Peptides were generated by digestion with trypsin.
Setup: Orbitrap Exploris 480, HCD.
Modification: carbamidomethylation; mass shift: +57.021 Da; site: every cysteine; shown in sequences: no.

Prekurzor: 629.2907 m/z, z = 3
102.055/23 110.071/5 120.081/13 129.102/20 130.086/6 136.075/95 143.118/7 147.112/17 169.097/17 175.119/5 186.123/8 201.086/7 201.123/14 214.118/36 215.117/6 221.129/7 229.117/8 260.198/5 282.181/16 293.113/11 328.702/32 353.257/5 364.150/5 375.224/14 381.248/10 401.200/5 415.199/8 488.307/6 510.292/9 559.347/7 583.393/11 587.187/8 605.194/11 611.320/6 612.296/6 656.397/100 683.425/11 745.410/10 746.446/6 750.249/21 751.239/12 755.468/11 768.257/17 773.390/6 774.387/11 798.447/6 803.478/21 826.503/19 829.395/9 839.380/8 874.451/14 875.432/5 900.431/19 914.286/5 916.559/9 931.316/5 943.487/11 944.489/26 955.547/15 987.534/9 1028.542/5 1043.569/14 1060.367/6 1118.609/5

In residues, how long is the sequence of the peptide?
16 residues.

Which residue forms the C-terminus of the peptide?
K (lysine).

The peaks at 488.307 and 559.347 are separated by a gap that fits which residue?
For a gap of 71.040, the match is alanine (A), with residue mass 71.037.

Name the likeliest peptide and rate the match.
ESCNNYYEAVPAIVEK, probability 99%

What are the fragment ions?
y1: 147.112
y3: 375.224
y4: 488.307
y5: 559.347
y6: 656.397
y6++: 328.702
y7: 755.468
y8: 826.503
y9: 955.547
y10: 1118.609
b5: 605.194
b6: 768.257
b7: 931.316
b8: 1060.367
y1-H2O: 129.102
y1-NH3: 130.086
b5-H2O: 587.187
b6-H2O: 750.249
b6-NH3: 751.239
a1: 102.055
int PA: 169.097
int EA: 201.086
int VE-CO: 201.123
int VE: 229.117
int PAI: 282.181
int YE: 293.113
int YEA: 364.150
int VPAI: 381.248
int PAIVE: 510.292
Y immonium: 136.075
Probably co-isolated: SWDRVNAALENEEIIK/3 at m/z 629.66, with y2 260.198, y6 745.410, b7 829.395, y7 874.451, b8 900.431, y8 987.534